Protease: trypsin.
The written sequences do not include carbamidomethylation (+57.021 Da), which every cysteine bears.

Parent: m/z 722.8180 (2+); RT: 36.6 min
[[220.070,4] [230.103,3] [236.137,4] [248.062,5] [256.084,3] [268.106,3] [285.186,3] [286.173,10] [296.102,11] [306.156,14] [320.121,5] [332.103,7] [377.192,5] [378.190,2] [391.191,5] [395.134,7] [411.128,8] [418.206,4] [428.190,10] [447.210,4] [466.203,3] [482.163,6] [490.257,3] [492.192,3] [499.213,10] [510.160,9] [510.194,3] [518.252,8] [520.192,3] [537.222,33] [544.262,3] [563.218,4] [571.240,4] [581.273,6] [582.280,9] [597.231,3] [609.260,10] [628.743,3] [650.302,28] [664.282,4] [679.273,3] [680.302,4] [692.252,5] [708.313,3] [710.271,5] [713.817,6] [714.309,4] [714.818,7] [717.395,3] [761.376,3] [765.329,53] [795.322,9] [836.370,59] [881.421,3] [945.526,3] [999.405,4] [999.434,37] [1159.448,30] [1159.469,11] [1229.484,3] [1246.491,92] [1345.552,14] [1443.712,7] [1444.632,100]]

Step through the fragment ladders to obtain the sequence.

Precursor m/z 722.8180 at 2+ works out to 1443.621 Da neutral mass.

y ladder, starting at 19.018 for water plus a proton, read from the C-terminus:
y2 306.156: +287.138 = a gap that could be M + R, or T + W
y3 377.192: +71.036 = A
y4 537.222: +160.030 = C(+57.02)
y5 650.302: +113.080 = L/I
y6 765.329: +115.027 = D
y7 836.370: +71.041 = A
y8 999.434: +163.064 = Y
y9 1159.469: +160.035 = C(+57.02)
y10 1246.491: +87.022 = S
y11 1345.552: +99.061 = V
Step from the final y ion to the whole peptide (MH+): 99.08 = V

From a start of one proton (1.007), the b ions read from the N-terminal end:
b ion 286.173: +285.166 = a gap that could be V + W
b ion 609.260: +323.087 = a gap that could be C(+57.02) + Y
b ion 680.302: +71.042 = A
b ion 795.322: +115.020 = D

These singly charged ions give only part of the sequence: VVSCYADLCA<287.138>. Leu and Ile weigh the same, so both are written L.

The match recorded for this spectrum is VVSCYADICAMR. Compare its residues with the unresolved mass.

MR accounts for the 287.138 gap (calc. 287.142).
Whole peptide: calculated 1443.631 Da, measured 1443.621.

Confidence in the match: 99%
Labelled peaks: 286.173 [b_3]; 306.156 [y_2]; 377.192 [y_3]; 395.134 [internal CYA]; 411.128 [internal SCY]; 428.190 [b_4-H2O]; 482.163 [internal SCYA]; 510.160 [internal CYAD]; 510.194 [internal VSCY]; 520.192 [y_4-NH3]; 537.222 [y_4]; 581.273 [a_5]; 609.260 [b_5]; 650.302 [y_5]; 664.282 [y_11-H2O 2+]; 680.302 [b_6]; 713.817 [precursor-H2O 2+]; 714.309 [precursor-NH3 2+]; 765.329 [y_6]; 795.322 [b_7]; 836.370 [y_7]; 999.434 [y_8]; 1159.469 [y_9]; 1246.491 [y_10]; 1345.552 [y_11]